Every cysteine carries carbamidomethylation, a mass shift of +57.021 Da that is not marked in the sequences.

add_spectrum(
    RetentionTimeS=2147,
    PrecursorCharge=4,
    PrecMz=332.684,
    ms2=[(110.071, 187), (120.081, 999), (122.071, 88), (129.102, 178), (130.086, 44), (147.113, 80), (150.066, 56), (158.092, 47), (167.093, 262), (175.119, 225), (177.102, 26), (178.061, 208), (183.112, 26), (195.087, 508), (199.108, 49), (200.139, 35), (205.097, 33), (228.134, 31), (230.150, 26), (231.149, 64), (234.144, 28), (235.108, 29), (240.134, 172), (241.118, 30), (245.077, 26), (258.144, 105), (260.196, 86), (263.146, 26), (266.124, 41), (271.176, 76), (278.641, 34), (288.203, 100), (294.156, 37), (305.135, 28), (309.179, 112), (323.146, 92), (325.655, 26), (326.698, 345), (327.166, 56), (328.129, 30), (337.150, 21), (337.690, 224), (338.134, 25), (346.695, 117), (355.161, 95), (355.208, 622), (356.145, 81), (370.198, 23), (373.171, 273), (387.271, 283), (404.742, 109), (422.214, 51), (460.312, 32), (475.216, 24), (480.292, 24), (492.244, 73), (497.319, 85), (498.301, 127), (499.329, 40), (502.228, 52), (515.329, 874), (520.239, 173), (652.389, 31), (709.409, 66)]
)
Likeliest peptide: KEDFVGHQVLR
Conf.: very high
Runners-up: none found
Calculated monoisotopic mass: 1326.7044 Da | Organism: Homo sapiens | Order not shown by the fragments: K1-E2
Peak assignments:
110.071 imm(H)
120.081 imm(F)
158.092 y1-NH3+
167.093 int GH-CO
175.119 y1+
195.087 int GH
200.139 int QV-CO
228.134 int QV
230.150 a2+
240.134 b2-H2O+
241.118 b2-NH3+
245.077 int ED
258.144 b2+
266.124 int HQ
271.176 y2-NH3+
288.203 y2+
294.156 int VGH
323.146 int GHQ
326.698 y5++
346.695 y6-NH3++
355.161 b3-H2O+
355.208 y6++
356.145 b3-NH3+
373.171 b3+
387.271 y3+
404.742 y7++
422.214 int VGHQ
492.244 a4+
497.319 y4-H2O+
498.301 y4-NH3+
502.228 b4-H2O+
515.329 y4+
520.239 b4+
652.389 y5+
709.409 y6+

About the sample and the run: The sample derives from Homo sapiens. The sample: clinical group: histologically normal; time: adult; material: pancreas; extract: SDS-PAGE gel protein fractionation; method: gel fractionation, LTQ Orbitrap Elite; fraction: 16. Which fragmentation method? HCD.